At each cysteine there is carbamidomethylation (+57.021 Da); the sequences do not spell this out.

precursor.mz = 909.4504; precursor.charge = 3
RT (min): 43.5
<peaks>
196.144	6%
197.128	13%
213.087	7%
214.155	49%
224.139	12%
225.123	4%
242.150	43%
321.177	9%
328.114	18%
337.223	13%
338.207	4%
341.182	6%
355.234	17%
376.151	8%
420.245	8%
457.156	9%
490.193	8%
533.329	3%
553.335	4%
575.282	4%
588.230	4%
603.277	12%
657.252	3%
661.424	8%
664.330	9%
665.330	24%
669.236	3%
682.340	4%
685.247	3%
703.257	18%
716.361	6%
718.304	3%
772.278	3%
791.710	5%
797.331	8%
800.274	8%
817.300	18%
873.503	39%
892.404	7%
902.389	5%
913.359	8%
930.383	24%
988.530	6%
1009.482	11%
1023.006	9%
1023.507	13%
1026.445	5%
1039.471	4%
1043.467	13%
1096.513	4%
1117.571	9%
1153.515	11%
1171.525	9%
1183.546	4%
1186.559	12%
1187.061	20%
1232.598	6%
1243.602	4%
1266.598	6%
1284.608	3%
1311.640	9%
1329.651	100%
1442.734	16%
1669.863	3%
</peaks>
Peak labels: 321.18 -> y_3 +SSK, 420.25 -> y_4 +V, 533.33 -> y_5 +I, 661.42 -> y_6 +K, 873.50 -> y_8 +PD, 988.53 -> y_9 +D, 1117.57 -> y_10 +E, 1232.60 -> y_11 +D, 1329.65 -> y_12 +P, 665.33 -> y_12++, 1442.73 -> y_13 +I, 1669.86 -> y_15 +NI, 1023.01 -> y_18++ +PYD, 1186.56 -> y_21++ +PDD, 242.15 -> b_2 +QI, 355.23 -> b_3 +I, 682.34 -> b_6 +PDD, 1171.53 -> b_10, 1284.61 -> b_11 +I, 1311.64 -> y_12-H2O, 224.14 -> b_2-H2O, 225.12 -> b_2-NH3, 337.22 -> b_3-H2O, 338.21 -> b_3-NH3, 664.33 -> b_6-H2O, 1039.47 -> b_9-H2O, 1153.52 -> b_10-H2O, 1266.60 -> b_11-H2O, 214.16 -> a_2, 213.09 -> int PD, 328.11 -> int PDD, 341.18 -> int PDK, 376.15 -> int DPY, 457.16 -> int PDED, 490.19 -> int PYDN, 553.34 -> int PDKIV, 588.23 -> int PDDPY, 603.28 -> int PYDNI, 669.24 -> int PDEDPD, 703.26 -> int PDDPYD, 716.36 -> int PYDNII, 1023.51 -> y_18++ isotope, 1187.06 -> y_21++ isotope
Potential peptides:
1. QIIPDDPYDNIIPDEDPDKIVSSK [99%]
Modified residues: none | Elemental formula: C120H188N28O44 | Precursor mass error: -1.5 ppm | Bond coverage: 15 of 23 | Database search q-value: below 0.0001 | Source protein: L-type lectin-like domain-containing protein (CTHT_0024750, G0S5M0) | Measured neutral mass: 2725.329 Da

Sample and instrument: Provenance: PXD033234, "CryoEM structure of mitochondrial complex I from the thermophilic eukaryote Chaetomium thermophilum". The specimen is from Thermochaetoides thermophila. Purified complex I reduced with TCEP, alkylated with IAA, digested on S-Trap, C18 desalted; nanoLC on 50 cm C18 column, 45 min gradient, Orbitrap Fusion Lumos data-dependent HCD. Experimental condition: material: purified mitochondrial complex I. enzyme=trypsin. Note that the data were acquired on Orbitrap Fusion Lumos with HCD fragmentation.